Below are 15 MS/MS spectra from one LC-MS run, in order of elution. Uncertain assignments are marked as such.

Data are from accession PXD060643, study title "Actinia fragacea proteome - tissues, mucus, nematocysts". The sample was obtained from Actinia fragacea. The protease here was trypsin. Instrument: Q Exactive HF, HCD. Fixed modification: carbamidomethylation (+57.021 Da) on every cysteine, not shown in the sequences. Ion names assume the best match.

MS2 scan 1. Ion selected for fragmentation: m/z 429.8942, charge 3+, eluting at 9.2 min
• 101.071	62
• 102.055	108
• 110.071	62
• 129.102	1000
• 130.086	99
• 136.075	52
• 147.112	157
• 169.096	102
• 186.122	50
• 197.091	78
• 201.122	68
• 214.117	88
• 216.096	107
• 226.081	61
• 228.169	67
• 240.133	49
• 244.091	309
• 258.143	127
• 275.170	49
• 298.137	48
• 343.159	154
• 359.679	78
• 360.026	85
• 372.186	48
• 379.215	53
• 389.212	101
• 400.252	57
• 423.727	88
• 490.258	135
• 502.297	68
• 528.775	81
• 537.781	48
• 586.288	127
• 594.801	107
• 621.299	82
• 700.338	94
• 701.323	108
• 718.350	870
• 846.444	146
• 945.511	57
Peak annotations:
ion	m/z
y(1)	147.112
y(2)	275.170
y(3)	389.212
y(4)	490.258
y(5)	621.299
y(6)	718.350
y(6)++	359.679
y(7)	846.444
y(7)++	423.727
y(8)	945.511
y(9)++	537.781
y(10)++	594.801
b(2)	214.117
b(3)	343.159
y(1)-H2O	129.102
y(1)-NH3	130.086
y(2)-NH3	258.143
y(3)-NH3	372.186
y(6)-H2O	700.338
y(6)-NH3	701.323
y(9)-H2O++	528.775
y(10)-NH3++	586.288
b(2)-NH3	197.091
a(2)	186.122
internal-TN	216.096
internal-NE-H2O	226.081
internal-VK	228.169
internal-NE	244.091
Q immonium	101.071
E immonium	102.055
Hits:
1) VNEVKPMTNQK [confident]
Cleavages seen: 10 of 10
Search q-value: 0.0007
From protein: Bleomycin hydrolase (LOC116295917, A0A6P8I4L2)
Location: 63-73

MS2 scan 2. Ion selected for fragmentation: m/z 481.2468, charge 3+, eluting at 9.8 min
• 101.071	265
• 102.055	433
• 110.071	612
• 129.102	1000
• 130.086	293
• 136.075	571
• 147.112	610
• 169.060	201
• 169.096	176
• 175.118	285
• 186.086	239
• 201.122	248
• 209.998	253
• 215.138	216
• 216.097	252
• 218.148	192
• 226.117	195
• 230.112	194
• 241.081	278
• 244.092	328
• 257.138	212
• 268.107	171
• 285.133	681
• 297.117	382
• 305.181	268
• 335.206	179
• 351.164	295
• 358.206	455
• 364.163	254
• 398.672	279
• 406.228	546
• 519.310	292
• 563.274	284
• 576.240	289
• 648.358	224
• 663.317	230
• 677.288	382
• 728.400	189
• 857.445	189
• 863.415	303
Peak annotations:
ion	m/z
y(1)	147.112
y(3)	358.206
y(6)	728.400
y(7)	857.445
y(1)-H2O	129.102
y(1)-NH3	130.086
y(11)-NH3++	663.317
Q immonium	101.071
E immonium	102.055
Hits:
1) VNEELEQNKPNK [fairly confident]
Cleavages seen: 4 of 11
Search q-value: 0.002
From protein: Nesprin-1-like (LOC116308019, A0A6P8J3K3)
Location: 10775-10786

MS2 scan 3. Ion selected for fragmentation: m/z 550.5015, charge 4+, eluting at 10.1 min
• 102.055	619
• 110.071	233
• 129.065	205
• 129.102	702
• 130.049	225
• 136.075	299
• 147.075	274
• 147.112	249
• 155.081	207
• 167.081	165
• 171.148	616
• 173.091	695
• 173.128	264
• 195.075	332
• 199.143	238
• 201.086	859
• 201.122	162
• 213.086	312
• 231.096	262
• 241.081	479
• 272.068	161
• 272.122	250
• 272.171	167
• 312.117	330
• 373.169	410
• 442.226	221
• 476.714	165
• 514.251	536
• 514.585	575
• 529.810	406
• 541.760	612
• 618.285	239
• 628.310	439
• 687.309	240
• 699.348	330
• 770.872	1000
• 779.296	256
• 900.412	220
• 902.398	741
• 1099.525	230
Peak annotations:
ion	m/z
y(1)	147.075
y(3)	373.169
y(9)	1099.525
y(13)++	770.872
y(13)+++	514.251
y(1)-H2O	129.065
y(1)-NH3	130.049
b(2)-H2O	241.081
b(3)-H2O	312.117
a(1)	102.055
a(2)	231.096
internal-AEA	272.122
internal-EPSK	442.226
y(13)+++ isotope	514.585
Hits:
1) EEAEAEPSKEPEKEDKPEQ [tentative]

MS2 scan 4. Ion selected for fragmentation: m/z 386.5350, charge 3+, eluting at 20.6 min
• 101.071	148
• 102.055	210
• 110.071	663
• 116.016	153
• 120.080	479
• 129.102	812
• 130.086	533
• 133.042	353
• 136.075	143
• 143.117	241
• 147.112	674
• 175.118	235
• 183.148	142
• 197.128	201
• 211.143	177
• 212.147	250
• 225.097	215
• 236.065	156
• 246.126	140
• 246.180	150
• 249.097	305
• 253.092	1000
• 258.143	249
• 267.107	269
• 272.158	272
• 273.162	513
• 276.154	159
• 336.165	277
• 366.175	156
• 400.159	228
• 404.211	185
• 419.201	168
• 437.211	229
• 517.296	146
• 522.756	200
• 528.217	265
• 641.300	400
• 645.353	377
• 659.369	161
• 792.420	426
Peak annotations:
ion	m/z
y(1)	147.112
y(2)	276.154
y(3)	404.211
y(4)	517.296
y(6)	645.353
y(7)	792.420
y(9)++	522.756
b(3)	366.175
b(6)	641.300
y(1)-H2O	129.102
y(1)-NH3	130.086
y(2)-H2O	258.143
internal-DHF	400.159
Q immonium	101.071
E immonium	102.055
H immonium	110.071
F immonium	120.080
Hits:
1) IDHFGAIQEK [confident]
Cleavages seen: 7 of 9
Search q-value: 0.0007
From protein: Very long-chain specific acyl-CoA dehydrogenase, mitochondrial (LOC116295518, A0A6P8HV19)
Location: 355-364

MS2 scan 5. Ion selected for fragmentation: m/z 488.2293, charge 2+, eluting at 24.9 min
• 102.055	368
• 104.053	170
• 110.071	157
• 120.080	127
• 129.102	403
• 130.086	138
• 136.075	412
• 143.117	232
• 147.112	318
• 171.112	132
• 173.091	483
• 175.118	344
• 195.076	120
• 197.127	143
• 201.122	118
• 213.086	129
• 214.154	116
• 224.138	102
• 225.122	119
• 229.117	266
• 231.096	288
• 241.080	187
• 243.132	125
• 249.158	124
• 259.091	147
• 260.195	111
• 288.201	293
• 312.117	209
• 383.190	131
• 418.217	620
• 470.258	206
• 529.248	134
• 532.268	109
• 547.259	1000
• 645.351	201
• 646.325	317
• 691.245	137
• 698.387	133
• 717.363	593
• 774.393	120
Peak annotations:
ion	m/z
y(1)	175.118
y(3)	418.217
y(4)	547.259
y(5)	646.325
y(6)	717.363
b(2)	259.091
y(4)-H2O	529.248
b(2)-H2O	241.080
b(3)-H2O	312.117
a(1)	102.055
a(2)	231.096
internal-AV-CO	143.117
internal-AV	171.112
internal-VE-CO	201.122
internal-VE	229.117
Hits:
1) EEAVEGWR [confident]
Cleavages seen: 5 of 7
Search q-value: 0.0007
From protein: guanylate kinase (LOC116288068, A0A6P8H575)
Location: 456-463

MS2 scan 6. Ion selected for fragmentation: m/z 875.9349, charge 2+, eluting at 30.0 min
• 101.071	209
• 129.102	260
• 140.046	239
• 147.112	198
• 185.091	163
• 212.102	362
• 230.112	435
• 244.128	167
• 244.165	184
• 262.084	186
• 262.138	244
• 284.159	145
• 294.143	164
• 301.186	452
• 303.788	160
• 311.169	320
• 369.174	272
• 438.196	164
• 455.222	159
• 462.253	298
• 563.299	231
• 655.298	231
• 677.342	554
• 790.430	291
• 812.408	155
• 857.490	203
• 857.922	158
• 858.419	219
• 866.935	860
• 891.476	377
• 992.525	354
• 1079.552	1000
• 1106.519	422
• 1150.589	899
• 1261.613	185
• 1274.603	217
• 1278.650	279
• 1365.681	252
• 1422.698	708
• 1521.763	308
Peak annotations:
ion	m/z
y(1)	147.112
y(2)	262.138
y(4)	462.253
y(5)	563.299
y(6)	677.342
y(7)	790.430
y(8)	891.476
y(9)	992.525
y(10)	1079.552
y(11)	1150.589
y(12)	1278.650
y(13)	1365.681
y(14)	1422.698
y(15)	1521.763
b(2)	230.112
y(1)-H2O	129.102
y(2)-H2O	244.128
y(12)-NH3	1261.613
b(2)-H2O	212.102
b(3)-H2O	311.169
b(4)-NH3	369.174
b(5)-H2O	455.222
b(7)-NH3	655.298
a(1)	101.071
a(3)	301.186
precursor-H2O++	866.935
Hits:
1) QTVGSQASTTINTSIDK [fairly confident]
Cleavages seen: 14 of 16
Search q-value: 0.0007
From protein: MORN repeat-containing protein 1-like (LOC116291377, A0A6P8HF79)
Location: 361-377

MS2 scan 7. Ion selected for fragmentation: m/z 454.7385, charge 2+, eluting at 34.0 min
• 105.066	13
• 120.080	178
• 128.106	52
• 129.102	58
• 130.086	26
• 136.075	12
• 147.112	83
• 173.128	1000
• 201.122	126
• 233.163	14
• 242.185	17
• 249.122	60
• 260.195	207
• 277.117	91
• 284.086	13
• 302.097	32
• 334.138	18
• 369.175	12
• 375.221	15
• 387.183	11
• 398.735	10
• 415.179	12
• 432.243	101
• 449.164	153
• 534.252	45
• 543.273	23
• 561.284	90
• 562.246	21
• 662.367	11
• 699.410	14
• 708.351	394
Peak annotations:
ion	m/z
y(1)	147.112
y(2)	260.195
y(3)	375.221
y(4)	432.243
y(5)	561.284
y(6)	708.351
b(2)	201.122
b(5)	534.252
y(1)-H2O	129.102
y(1)-NH3	130.086
y(2)-H2O	242.185
y(5)-H2O	543.273
a(2)	173.128
internal-FE-CO	249.122
internal-FE	277.117
internal-EGD-H2O	284.086
internal-EGD	302.097
internal-FEG	334.138
internal-EGDI	415.179
internal-FEGD	449.164
F immonium	120.080
Hits:
1) SIFEGDIK [confident]
Cleavages seen: 6 of 7
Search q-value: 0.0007
From protein: Metalloendopeptidase (LOC116303691, A0A6P8IRY5)
Location: 37-44

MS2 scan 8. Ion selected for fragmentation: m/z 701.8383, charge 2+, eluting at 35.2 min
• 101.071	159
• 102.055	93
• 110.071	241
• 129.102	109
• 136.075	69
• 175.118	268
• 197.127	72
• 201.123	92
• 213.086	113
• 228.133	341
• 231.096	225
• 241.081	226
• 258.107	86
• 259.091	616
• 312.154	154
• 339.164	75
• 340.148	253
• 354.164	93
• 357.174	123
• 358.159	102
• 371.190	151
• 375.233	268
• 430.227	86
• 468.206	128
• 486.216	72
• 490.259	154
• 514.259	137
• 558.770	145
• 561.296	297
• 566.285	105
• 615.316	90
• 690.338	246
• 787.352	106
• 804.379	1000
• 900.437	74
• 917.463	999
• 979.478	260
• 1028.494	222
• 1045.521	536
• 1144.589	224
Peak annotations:
ion	m/z
y(1)	175.118
y(3)	375.233
y(4)	490.259
y(5)	561.296
y(6)	690.338
y(7)	804.379
y(8)	917.463
y(9)	1045.521
y(10)	1144.589
b(2)	259.091
b(3)	358.159
b(4)	486.216
y(7)-NH3	787.352
y(8)-NH3	900.437
y(9)-NH3	1028.494
y(9)-H2O++	514.259
b(2)-H2O	241.081
b(3)-H2O	340.148
b(4)-H2O	468.206
a(1)	102.055
a(2)	231.096
internal-SL	201.123
internal-VQ	228.133
internal-EVQ-H2O	339.164
internal-EVQ	357.174
Q immonium	101.071
Hits:
1) EEVQLNEADSLR [confident]
Cleavages seen: 9 of 11
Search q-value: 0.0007
From protein: Tropomyosin-2-like (LOC116301538, A0A6P8IIC1)
Location: 38-49

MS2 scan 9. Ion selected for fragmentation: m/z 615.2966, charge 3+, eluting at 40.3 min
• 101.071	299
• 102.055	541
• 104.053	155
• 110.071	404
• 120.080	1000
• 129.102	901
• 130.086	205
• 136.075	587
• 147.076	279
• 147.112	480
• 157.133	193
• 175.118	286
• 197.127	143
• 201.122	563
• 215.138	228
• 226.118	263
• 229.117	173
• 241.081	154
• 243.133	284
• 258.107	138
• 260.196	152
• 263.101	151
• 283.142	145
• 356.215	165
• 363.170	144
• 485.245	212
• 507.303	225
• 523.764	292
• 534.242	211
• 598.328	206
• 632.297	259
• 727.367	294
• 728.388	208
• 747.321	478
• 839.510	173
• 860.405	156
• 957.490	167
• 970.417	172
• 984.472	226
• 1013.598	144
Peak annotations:
ion	m/z
y(1)	175.118
y(5)	632.297
y(6)	747.321
y(7)	860.405
b(4)	485.245
b(5)	598.328
b(6)	727.367
b(8)	984.472
Q immonium	101.071
E immonium	102.055
Hits:
1) ARQELEQELDDLNDR [confident]
Cleavages seen: 7 of 14
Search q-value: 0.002
From protein: Myosin heavy chain, striated muscle-like isoform X1 (LOC116299520, A0A6P8IE54)
Location: 1125-1139

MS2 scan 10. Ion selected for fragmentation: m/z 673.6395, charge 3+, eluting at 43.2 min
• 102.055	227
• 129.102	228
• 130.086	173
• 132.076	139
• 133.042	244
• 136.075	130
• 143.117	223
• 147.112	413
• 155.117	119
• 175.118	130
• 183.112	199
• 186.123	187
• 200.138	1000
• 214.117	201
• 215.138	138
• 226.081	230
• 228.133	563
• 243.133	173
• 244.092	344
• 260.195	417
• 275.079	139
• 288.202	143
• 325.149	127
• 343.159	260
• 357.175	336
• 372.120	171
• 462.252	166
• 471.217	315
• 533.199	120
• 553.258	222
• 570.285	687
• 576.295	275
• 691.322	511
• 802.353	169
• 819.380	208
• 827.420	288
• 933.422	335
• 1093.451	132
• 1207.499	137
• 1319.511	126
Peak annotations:
ion	m/z
y(1)	147.112
y(2)	260.195
y(4)	462.252
y(5)	576.295
y(6)	691.322
y(7)	819.380
y(8)	933.422
y(9)	1093.451
y(10)	1207.499
b(2)	228.133
b(3)	357.175
b(4)	471.217
b(5)	570.285
y(1)-H2O	129.102
y(1)-NH3	130.086
y(7)-NH3	802.353
y(11)-NH3	1319.511
b(5)-NH3	553.258
a(2)	200.138
internal-NV-CO	186.123
internal-NV	214.117
internal-LE-CO	215.138
internal-EN-H2O	226.081
internal-LE	243.133
internal-EN	244.092
internal-NC	275.079
internal-ENV-H2O	325.149
internal-ENV	343.159
E immonium	102.055
C(cam) immonium	133.042
Hits:
1) NLENVIENCNQDNSDLK [confident]
Cleavages seen: 13 of 16
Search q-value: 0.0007
From protein: Rootletin-like isoform X1 (LOC116290534, A0A6P8HCS5)
Location: 1432-1448

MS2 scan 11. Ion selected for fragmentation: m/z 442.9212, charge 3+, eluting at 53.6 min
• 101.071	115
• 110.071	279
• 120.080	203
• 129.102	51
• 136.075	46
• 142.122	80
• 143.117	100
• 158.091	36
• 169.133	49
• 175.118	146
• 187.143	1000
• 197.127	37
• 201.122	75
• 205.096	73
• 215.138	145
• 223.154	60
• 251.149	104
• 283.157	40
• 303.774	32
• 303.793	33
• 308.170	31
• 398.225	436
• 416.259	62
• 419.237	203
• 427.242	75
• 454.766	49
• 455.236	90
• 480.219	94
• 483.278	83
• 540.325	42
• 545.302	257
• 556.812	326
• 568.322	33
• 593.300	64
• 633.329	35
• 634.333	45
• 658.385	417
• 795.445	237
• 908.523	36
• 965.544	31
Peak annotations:
ion	m/z
y(1)	175.118
y(3)	416.259
y(4)	545.302
y(5)	658.385
y(6)	795.445
y(6)++	398.225
y(7)	908.523
y(7)++	454.766
y(8)	965.544
y(8)++	483.278
y(9)++	556.812
b(2)	215.138
y(1)-NH3	158.091
b(2)-H2O	197.127
a(2)	187.143
internal-FG	205.096
internal-LH-CO	223.154
internal-LH	251.149
internal-GLH	308.170
internal-FGLH	455.236
Q immonium	101.071
H immonium	110.071
F immonium	120.080
Hits:
1) TIFGLHLEQLR [confident]
Cleavages seen: 8 of 10
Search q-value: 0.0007
From protein: Bifunctional purine biosynthesis protein ATIC (LOC116304669, A0A6P8ITK9)
Location: 384-394

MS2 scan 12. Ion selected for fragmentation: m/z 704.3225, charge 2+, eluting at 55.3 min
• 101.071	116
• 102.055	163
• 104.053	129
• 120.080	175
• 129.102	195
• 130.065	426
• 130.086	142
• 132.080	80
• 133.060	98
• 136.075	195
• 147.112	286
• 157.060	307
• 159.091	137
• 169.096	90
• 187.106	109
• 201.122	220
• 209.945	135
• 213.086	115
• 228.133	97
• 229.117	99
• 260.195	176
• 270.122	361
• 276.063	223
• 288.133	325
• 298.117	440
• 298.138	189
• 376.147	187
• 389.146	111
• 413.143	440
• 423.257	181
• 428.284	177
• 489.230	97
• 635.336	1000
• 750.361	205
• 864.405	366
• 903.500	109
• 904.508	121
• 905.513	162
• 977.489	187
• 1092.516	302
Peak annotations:
ion	m/z
y(1)	147.112
y(2)	260.195
y(3)	423.257
y(5)	635.336
y(6)	750.361
y(7)	864.405
y(8)	977.489
y(9)	1092.516
y(1)-H2O	129.102
y(1)-NH3	130.086
b(2)-H2O	298.117
b(3)-H2O	413.143
a(1)	102.055
a(2)	288.133
internal-DL-CO	201.122
internal-DP	213.086
internal-LN	228.133
internal-DL	229.117
internal-PDY	376.147
internal-PDYL	489.230
Y immonium	136.075
W immonium	159.091
Hits:
1) EWDLNDPDYLK [confident]
Cleavages seen: 8 of 10
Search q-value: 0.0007
From protein: RIB43A-like with coiled-coils protein 2 (LOC116306652, A0A6P8IYK8)
Location: 110-120

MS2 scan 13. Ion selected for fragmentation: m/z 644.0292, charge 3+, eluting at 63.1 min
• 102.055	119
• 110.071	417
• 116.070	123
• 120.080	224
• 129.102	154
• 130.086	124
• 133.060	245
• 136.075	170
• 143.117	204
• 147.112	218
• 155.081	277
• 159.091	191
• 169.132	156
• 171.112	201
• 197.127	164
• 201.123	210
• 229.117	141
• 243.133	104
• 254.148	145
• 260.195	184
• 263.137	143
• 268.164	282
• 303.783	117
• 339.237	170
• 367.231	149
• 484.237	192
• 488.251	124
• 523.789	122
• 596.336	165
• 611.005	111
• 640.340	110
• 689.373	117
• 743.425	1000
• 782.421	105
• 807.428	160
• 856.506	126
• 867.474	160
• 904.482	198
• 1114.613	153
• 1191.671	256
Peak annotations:
ion	m/z
y(1)	147.112
y(2)	260.195
y(7)	743.425
y(8)	856.506
y(11)	1191.671
y(11)++	596.336
y(12)++	689.373
y(14)++	782.421
y(16)++	867.474
y(17)+++	611.005
b(2)	197.127
b(3)	254.148
b(4)	367.231
y(1)-H2O	129.102
y(1)-NH3	130.086
a(2)	169.132
a(4)	339.237
internal-GI-CO	143.117
internal-PG	155.081
internal-GI	171.112
internal-IE	243.133
internal-PGI	268.164
internal-PSGIE	484.237
internal-PGIVSW	640.340
E immonium	102.055
H immonium	110.071
W immonium	159.091
Hits:
1) VPGIVSWPTHIPSGIEIK [confident]
Cleavages seen: 10 of 17
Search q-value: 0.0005
From protein: Uncharacterized protein LOC116287108 (LOC116287108, A0A6P8HA61)
Location: 1053-1070

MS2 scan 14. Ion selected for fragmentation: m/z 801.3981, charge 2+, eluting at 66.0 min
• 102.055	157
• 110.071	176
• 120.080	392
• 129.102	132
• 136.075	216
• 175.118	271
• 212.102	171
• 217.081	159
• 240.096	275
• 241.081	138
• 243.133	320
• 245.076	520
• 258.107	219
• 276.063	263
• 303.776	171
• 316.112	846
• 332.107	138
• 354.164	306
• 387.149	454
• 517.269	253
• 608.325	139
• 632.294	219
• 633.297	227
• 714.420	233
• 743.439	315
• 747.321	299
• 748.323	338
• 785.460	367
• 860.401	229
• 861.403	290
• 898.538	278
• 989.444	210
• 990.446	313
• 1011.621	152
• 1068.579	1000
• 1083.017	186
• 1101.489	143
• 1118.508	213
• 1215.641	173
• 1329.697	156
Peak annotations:
ion	m/z
y(6)	743.439
y(9)	1068.579
y(10)	1215.641
y(10)++	608.325
b(2)	245.076
b(3)	316.112
b(4)	387.149
y(1)-H2O	129.102
a(2)	217.081
E immonium	102.055
F immonium	120.080
Hits:
1) DEAAFPNNPSLWLK [fairly confident]
Cleavages seen: 5 of 13
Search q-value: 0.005
From protein: Transmembrane protein 214-A-like (LOC116305095, A0A6P8IUR7)
Location: 125-138

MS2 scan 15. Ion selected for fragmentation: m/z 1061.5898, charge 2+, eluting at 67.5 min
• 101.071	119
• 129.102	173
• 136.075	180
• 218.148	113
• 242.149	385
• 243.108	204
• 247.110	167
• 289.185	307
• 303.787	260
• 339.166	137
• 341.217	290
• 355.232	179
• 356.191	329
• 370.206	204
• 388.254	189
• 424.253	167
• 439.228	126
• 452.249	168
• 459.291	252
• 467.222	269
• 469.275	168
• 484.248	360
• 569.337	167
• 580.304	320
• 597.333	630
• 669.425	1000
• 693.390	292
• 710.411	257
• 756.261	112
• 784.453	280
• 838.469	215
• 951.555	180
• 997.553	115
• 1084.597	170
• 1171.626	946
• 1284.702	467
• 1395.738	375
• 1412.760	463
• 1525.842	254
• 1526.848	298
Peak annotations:
ion	m/z
y(2)	218.148
y(3)	289.185
y(4)	388.254
y(5)	459.291
y(7)	669.425
y(8)	784.453
y(10)	997.553
y(11)	1084.597
y(12)	1171.626
y(13)	1284.702
y(14)	1412.760
y(15)	1525.842
b(2)	242.149
b(3)	370.206
b(4)	484.248
b(5)	597.333
b(6)	710.411
b(7)	838.469
b(8)	951.555
y(1)-H2O	129.102
y(14)-NH3	1395.738
b(4)-NH3	467.222
b(5)-NH3	580.304
b(6)-NH3	693.390
a(5)	569.337
internal-QN	243.108
internal-NLI	341.217
internal-LIQ	355.232
internal-QNL	356.191
internal-QNLI	469.275
Q immonium	101.071
y(15) isotope	1526.848
Hits:
1) LQQNLIQISSNVDPLAVAAK [confident]
Cleavages seen: 15 of 19
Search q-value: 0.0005
From protein: Talin-2-like (LOC116304195, A0A6P8IU60)
Location: 1723-1742